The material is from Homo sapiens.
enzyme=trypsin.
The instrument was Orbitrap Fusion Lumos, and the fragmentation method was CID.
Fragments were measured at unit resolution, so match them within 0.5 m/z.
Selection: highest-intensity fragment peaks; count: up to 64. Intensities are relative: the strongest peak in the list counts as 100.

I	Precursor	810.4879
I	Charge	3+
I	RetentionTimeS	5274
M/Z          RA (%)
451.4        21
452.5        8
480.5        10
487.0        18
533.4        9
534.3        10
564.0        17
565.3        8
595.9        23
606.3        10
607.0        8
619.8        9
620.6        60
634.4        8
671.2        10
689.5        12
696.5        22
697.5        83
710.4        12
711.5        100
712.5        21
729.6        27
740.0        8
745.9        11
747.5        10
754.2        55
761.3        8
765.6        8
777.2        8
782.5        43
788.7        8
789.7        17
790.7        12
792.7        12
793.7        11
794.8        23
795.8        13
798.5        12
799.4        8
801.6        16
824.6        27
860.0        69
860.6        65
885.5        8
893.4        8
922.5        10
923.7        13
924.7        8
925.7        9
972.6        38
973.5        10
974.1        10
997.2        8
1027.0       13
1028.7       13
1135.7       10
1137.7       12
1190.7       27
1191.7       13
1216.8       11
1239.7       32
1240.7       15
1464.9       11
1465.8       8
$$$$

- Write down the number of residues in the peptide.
  Length: 17 residues.

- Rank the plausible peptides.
  (+304.21)-FHALAQPGLPGLVLPYK(+304.21) [confident]

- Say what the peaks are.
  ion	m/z
y1	451.4
y3	711.5
y4	824.6
y5	923.7
y8	1190.7
y8++	595.9
y11++	729.6
y14++	885.5
b6	972.6
b6++	487.0
b8++	564.0
b9	1239.7
b9++	620.6
b11++	697.5
b12++	754.2
b14++	860.0
y1 isotope	452.5
y3 isotope	712.5
y5 isotope	924.7
b6 isotope	973.5
y8 isotope	1191.7
b9 isotope	1240.7

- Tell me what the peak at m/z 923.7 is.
  The peak at m/z 923.7 is assigned to y5, which represents the last 5 residues (VLPYK), charge 1+.

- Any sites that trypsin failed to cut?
  No.